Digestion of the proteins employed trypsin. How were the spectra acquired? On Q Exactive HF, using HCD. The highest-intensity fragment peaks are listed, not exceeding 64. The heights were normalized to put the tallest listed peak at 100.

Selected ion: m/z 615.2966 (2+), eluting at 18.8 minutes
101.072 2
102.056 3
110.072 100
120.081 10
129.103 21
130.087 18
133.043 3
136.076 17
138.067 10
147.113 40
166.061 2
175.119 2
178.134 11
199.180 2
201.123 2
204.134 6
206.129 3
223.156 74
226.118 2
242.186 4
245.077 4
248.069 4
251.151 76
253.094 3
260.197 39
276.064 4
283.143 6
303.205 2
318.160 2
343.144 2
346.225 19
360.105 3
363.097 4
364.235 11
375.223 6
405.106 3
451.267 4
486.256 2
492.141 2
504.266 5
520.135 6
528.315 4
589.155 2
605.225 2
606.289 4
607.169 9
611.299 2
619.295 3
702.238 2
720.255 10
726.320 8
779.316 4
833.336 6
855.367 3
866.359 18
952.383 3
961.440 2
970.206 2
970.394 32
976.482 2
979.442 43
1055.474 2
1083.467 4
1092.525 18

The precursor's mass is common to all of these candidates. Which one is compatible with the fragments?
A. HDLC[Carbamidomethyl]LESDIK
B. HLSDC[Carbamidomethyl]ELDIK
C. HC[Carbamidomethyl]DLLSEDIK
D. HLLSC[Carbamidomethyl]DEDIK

D
Totals of matched b and y ions: 8 for A, 9 for B, 9 for C and 15 for D.

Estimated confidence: almost certain, 99%
Marked peaks:
ion	m/z
imm E	102.056
imm H	110.072
y1-H2O	129.103
y1-NH3	130.087
imm C(cam)	133.043
y1	147.113
LS internal	201.123
a2	223.156
y2-H2O	242.186
DE internal	245.077
SC[Carbamidomethyl] internal	248.069
b2	251.151
y2	260.197
C[Carbamidomethyl]D internal	276.064
b3-H2O	346.225
DED internal	360.105
SC[Carbamidomethyl]D internal	363.097
b3	364.235
y3	375.223
C[Carbamidomethyl]DE internal	405.106
b4	451.267
y4-H2O	486.256
SC[Carbamidomethyl]DE internal	492.141
y4	504.266
C[Carbamidomethyl]DED internal	520.135
parent-H2O 2+	606.289
b5	611.299
y5	619.295
b6	726.320
b7	855.367
y7	866.359
b8-H2O	952.383
b8	970.394
y8	979.442
y9	1092.525